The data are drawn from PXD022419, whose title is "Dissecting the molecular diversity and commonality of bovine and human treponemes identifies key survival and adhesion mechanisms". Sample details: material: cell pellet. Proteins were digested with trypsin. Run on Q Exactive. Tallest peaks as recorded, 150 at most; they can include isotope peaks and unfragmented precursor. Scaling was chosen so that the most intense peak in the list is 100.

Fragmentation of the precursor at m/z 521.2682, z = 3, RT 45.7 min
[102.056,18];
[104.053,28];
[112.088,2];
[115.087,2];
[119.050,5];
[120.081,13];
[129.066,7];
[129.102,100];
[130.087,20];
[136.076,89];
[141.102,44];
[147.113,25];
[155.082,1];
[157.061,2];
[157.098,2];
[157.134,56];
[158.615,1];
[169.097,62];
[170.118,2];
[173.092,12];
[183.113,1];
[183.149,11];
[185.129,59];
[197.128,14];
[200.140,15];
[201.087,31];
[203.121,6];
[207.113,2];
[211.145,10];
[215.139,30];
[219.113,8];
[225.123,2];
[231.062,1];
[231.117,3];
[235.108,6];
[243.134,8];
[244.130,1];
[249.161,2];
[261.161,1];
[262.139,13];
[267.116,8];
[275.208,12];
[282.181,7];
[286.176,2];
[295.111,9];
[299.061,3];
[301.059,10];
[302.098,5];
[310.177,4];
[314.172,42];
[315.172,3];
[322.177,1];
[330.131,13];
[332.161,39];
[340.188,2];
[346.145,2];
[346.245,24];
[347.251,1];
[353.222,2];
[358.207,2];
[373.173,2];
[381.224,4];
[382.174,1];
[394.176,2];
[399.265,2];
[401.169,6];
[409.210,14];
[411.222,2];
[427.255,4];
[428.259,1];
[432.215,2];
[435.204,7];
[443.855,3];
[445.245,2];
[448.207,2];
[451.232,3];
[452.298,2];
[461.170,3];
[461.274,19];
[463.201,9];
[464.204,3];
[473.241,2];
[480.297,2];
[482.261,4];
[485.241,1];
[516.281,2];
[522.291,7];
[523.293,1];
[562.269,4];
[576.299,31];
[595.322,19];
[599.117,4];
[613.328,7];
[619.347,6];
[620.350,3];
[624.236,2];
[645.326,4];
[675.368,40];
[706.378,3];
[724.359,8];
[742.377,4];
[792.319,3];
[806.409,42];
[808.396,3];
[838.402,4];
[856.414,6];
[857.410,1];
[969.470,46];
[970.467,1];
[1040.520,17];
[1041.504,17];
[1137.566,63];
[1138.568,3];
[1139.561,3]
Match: ELRVDENSPLFDK (high, 99%)
Mods: none
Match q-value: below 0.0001
Neutral mass: 1560.783 Da
Order not fixed by the main ion series: E1-L2, R3-D5, P9-L10
Ion assignments: a1 102.056; immonium R-17 112.088; immonium F 120.081; y1-18 129.102; y1-17 130.087; y1 147.113; a2 215.139; b2-18 225.123; b2 243.134; y2-18 244.130; y2 262.139; y5^2+ 310.177; b3-18 381.224; y3 409.210; b4-18 480.297; b5-18 595.322; b5 613.328; y5 619.347; y5 isotope 620.350; y6 706.378; b6-18 724.359; b6 742.377; b7-18 838.402; b7 856.414; b7 isotope 857.410
Likely co-fragmented peptide: LAEIPAYMVDDAKK/3 at m/z 521.94, with b2 185.129; y2 275.208; b3 314.172; y3 346.245; b4 427.255; y4 461.274; y5 576.299; y6 675.368; y7 806.409; y8 969.470; y10 1137.566